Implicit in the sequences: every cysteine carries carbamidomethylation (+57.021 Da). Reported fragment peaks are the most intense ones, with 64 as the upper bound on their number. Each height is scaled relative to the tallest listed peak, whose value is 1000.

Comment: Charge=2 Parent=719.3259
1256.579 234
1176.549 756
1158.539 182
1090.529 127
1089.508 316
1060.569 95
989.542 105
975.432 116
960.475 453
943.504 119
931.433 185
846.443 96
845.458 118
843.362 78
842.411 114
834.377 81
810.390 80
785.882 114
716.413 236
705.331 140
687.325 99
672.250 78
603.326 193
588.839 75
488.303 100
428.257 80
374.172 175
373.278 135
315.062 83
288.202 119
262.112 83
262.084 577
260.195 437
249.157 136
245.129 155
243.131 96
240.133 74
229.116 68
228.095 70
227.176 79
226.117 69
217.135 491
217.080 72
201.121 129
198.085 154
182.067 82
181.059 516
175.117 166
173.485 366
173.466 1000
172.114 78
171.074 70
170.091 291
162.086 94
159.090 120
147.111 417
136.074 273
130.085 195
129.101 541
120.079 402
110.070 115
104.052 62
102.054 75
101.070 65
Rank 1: NM[Oxidation]SEDELDDILK
Match confidence: 99%
Modified residues: oxidation on M2; Matched intensity: 40%; Observed mass: 1436.637 Da
What each peak is:
1256.579 234 "n/a"
1176.549 756 "y10+"
1158.539 182 "y10-H2O+"
1090.529 127 "n/a"
1089.508 316 "y9+"
1060.569 95 "n/a"
989.542 105 "n/a"
975.432 116 "n/a"
960.475 453 "y8+"
943.504 119 "n/a"
931.433 185 "n/a"
846.443 96 "n/a"
845.458 118 "y7+"
843.362 78 "n/a"
842.411 114 "n/a"
834.377 81 "n/a"
810.390 80 "n/a"
785.882 114 "n/a"
716.413 236 "y6+"
705.331 140 "n/a"
687.325 99 "n/a"
672.250 78 "n/a"
603.326 193 "y5+"
588.839 75 "n/a"
488.303 100 "y4+"
428.257 80 "n/a"
374.172 175 "n/a"
373.278 135 "y3+"
315.062 83 "n/a"
288.202 119 "n/a"
262.112 83 "n/a"
262.084 577 "b2+"
260.195 437 "y2+"
249.157 136 "n/a"
245.129 155 "n/a"
243.131 96 "n/a"
240.133 74 "n/a"
229.116 68 "n/a"
228.095 70 "n/a"
227.176 79 "n/a"
226.117 69 "n/a"
217.135 491 "n/a"
217.080 72 "n/a"
201.121 129 "n/a"
198.085 154 "b2-CH4SO+"
182.067 82 "n/a"
181.059 516 "n/a"
175.117 166 "n/a"
173.485 366 "n/a"
173.466 1000 "n/a"
172.114 78 "n/a"
171.074 70 "n/a"
170.091 291 "n/a"
162.086 94 "n/a"
159.090 120 "n/a"
147.111 417 "y1+"
136.074 273 "n/a"
130.085 195 "y1-NH3+"
129.101 541 "y1-H2O+"
120.079 402 "n/a"
110.070 115 "n/a"
104.052 62 "imm. M"
102.054 75 "imm. E"
101.070 65 "n/a"
Apparently also in the isolation window: MLEVLGEKPDLPEGASDDIK (3+, m/z 719.36): b2+ 245.129, b3+ 374.172, y7+ 705.331, y8+ 834.377, y9+ 931.433

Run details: Source organism: Labeo rohita. The proteins had been digested by trypsin. Instrument = Orbitrap Fusion; fragmentation = HCD.